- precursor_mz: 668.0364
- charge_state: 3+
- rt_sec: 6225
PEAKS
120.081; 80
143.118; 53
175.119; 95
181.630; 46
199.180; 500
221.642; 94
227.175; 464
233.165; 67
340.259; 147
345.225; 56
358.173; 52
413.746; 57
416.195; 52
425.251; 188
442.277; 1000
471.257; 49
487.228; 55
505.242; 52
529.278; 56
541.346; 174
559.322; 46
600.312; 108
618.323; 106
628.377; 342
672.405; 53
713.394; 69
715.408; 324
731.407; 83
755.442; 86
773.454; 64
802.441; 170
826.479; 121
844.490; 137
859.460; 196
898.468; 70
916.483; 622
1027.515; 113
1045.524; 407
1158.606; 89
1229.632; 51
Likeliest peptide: LILFGGATAIEGGSSSVPGIR, probability 99%
Molecular formula: C89H148N24O28; Theoretical neutral mass: 2001.0895 Da; Precursor mass error: -1.1 ppm; Matched intensity: 85%; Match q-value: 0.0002; Observed mass: 2001.087 Da; Stretches of unproven order: F4-A7, G19-I20
Peak assignments: {"442.277": "y4", "916.483": "y10", "199.180": "a2", "227.175": "b2", "1045.524": "y11", "628.377": "y6", "715.408": "y7", "859.460": "y9", "425.251": "y4-NH3", "541.346": "y5", "802.441": "y8", "340.259": "b3", "844.490": "b9", "826.479": "b9-H2O", "1027.515": "y11-H2O", "175.119": "y1", "221.642": "y4++", "1158.606": "y12", "755.442": "b8-H2O", "120.081": "imm(F)", "898.468": "y10-H2O", "773.454": "b8", "345.225": "y3", "672.405": "b7"}

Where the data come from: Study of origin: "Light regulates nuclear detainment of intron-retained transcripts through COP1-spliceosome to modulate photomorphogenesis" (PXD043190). The sample analysed here came from Arabidopsis thaliana. Recorded for this sample: genotype: DCS3 overexpression (HA tag); treatment: immunoprecipitation bait DCS3 (HA tag). Digestion: trypsin. MS2 spectra: HCD, acquired on Orbitrap Fusion.